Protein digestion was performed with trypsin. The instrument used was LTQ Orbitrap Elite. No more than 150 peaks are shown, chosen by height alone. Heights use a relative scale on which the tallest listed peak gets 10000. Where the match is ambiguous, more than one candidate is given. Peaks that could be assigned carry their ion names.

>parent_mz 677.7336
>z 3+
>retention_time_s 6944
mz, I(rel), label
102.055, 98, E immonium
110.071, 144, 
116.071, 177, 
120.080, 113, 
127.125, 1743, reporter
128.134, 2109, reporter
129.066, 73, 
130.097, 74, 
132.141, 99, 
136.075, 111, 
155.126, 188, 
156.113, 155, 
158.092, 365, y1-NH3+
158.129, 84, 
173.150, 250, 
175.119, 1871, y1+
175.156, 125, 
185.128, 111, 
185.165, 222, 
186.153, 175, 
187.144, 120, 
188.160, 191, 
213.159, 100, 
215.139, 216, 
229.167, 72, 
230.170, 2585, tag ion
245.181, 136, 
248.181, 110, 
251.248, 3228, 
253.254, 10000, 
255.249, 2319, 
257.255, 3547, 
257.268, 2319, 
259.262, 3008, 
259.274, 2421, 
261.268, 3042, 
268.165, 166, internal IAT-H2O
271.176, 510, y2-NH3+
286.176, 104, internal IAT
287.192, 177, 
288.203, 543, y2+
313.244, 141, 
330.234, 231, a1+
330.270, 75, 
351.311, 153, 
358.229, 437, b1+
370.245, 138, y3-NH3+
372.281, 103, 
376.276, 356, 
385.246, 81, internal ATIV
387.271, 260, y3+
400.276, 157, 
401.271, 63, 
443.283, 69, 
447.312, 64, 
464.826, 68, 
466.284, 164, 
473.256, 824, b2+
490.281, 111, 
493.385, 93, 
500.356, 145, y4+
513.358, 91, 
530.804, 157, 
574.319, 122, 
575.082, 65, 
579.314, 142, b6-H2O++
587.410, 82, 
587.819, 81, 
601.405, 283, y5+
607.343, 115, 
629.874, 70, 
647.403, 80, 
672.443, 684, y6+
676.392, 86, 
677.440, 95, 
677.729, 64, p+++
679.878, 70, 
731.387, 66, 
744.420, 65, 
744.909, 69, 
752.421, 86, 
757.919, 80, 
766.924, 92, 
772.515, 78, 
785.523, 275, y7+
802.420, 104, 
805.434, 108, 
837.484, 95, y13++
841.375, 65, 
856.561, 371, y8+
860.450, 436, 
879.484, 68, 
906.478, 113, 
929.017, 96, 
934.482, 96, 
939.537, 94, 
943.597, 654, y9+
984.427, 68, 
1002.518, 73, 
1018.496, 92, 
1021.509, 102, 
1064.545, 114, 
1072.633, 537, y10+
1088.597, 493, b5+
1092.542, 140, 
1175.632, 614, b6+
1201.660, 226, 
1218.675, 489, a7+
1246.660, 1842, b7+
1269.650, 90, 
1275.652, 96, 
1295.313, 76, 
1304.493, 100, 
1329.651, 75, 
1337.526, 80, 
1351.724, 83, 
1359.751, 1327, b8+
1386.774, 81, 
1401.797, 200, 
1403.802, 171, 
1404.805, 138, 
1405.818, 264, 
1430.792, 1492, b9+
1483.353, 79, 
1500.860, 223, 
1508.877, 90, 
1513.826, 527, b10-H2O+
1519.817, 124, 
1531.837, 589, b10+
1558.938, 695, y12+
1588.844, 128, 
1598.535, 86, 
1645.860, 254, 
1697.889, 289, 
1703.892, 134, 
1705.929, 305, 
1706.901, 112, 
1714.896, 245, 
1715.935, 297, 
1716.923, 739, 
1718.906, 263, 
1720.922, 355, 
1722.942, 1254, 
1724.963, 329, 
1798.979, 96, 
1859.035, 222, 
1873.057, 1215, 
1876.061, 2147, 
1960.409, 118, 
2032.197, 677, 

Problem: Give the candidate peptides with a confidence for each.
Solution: (+229.16)-QDK(+229.16)EESAIATIVIR
Confidence: 0.99

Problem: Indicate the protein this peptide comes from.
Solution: T-complex protein 1 subunit theta (MGAL_10B079740, A0A8B6CDY5), residues 365 to 378.

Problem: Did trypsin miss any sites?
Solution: 1 missed: after K3.

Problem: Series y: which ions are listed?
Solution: y1, y2, y3, y4, y5, y6, y7, y8, y9, y10, y12 and y13.